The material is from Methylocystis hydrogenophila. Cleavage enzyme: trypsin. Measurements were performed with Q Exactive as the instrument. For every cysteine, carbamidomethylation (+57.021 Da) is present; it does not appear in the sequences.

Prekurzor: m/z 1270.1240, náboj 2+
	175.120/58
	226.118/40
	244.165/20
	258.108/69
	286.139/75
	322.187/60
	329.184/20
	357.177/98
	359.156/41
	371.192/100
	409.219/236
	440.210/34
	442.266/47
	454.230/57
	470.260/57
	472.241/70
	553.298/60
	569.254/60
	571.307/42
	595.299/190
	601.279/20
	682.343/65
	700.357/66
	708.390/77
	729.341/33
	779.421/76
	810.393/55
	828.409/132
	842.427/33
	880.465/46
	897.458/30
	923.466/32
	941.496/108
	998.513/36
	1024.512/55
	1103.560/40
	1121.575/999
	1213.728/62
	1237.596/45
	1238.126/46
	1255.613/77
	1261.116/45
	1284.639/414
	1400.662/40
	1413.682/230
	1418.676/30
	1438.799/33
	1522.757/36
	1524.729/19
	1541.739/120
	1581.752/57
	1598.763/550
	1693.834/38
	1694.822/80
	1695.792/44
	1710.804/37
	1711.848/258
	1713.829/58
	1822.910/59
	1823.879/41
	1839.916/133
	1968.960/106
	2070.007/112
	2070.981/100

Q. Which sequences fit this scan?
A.
  VDAALTEQLGQEYPGSTALWSFR: very high

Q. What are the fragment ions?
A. 1121.58 -> y_10; 1598.76 -> y_14; 1284.64 -> y_11; 1711.85 -> y_15; 409.22 -> y_3; 1413.68 -> y_12; 595.30 -> y_4; 1839.92 -> y_16; 828.41 -> b_8; 1541.74 -> y_13; 2070.01 -> y_18; 941.50 -> b_9; 1968.96 -> y_17; 371.19 -> int(EQL); 357.18 -> b_4; 1694.82 -> y_15-NH3; 708.39 -> y_5; 1255.61 -> b_12; 779.42 -> y_6; 286.14 -> b_3; 472.24 -> int(LTEQ); 258.11 -> int(EQ); 700.36 -> b_7; 682.34 -> b_7-H2O; 553.30 -> b_6-H2O; 322.19 -> y_2; 1822.91 -> y_16-NH3; 175.12 -> y_1; 1581.75 -> y_14-NH3; 470.26 -> b_5; 1024.51 -> y_9; 810.39 -> b_8-H2O; 442.27 -> a_5; 880.47 -> y_7; 1261.12 -> precursor-H2O^2; 1237.60 -> b_12-H2O; 571.31 -> b_6; 359.16 -> int(TEQ); 1400.66 -> b_13-H2O; 1103.56 -> y_10-H2O; 1693.83 -> y_15-H2O; 998.51 -> b_10; 923.47 -> b_9-H2O; 1418.68 -> b_13; 329.18 -> a_4; 1524.73 -> y_13-NH3

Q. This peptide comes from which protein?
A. Uncharacterized protein (F7D13_06190, A0ABX6EHM5, Methylocystis rosea), residues 96 to 118; the same sequence is also encoded elsewhere (other genes: 1).

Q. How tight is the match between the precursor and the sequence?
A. Against the calculated m/z of 1270.1268, the error is -2.2 ppm.

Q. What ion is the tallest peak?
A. The peak at m/z 1121.575 belongs to y_10, i.e. the last 10 residues (PGSTALWSFR), charge 1+.

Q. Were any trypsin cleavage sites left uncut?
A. No missed cleavages.